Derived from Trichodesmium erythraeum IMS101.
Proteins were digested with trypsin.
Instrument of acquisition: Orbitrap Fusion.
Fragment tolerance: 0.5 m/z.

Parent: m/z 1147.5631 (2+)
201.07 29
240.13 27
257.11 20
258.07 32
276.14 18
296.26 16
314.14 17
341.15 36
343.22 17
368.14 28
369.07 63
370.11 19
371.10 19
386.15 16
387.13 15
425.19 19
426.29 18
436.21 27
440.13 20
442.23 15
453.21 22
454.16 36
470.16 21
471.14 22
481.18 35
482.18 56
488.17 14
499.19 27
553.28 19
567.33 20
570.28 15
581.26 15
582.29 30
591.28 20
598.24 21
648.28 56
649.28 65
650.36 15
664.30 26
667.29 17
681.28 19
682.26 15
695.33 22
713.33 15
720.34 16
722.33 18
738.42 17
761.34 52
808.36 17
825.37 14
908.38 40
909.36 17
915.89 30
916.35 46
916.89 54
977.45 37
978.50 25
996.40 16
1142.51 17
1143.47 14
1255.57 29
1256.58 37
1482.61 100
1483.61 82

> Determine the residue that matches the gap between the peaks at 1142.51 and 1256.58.
Taking the difference yields 114.07, in agreement with asparagine (N), residue mass 114.04.

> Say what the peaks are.
240.13 b(3)-NH3, 257.11 b(3), 258.07 y(2)-H2O, 276.14 y(2), 368.14 b(4)-H2O, 369.07 b(4)-NH3, 370.11 b(4)-NH3 13C, 386.15 b(4), 471.14 a(5), 481.18 b(5)-H2O, 482.18 b(5)-NH3, 499.19 b(5), 570.28 a(6), 581.26 b(6)-NH3, 591.28 y(5), 598.24 b(6), 648.28 y(6), 681.28 b(7)-H2O, 761.34 y(7), 908.38 y(8), 909.36 y(8) 13C, 977.45 y(9)-H2O, 978.50 y(9)-H2O 13C, 1142.51 y(10), 1143.47 y(10) 13C, 1256.58 y(11), 1482.61 y(13), 1483.61 y(13) 13C

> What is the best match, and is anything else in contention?
  QGAELVTLPENFSFLGGEEEK 0.99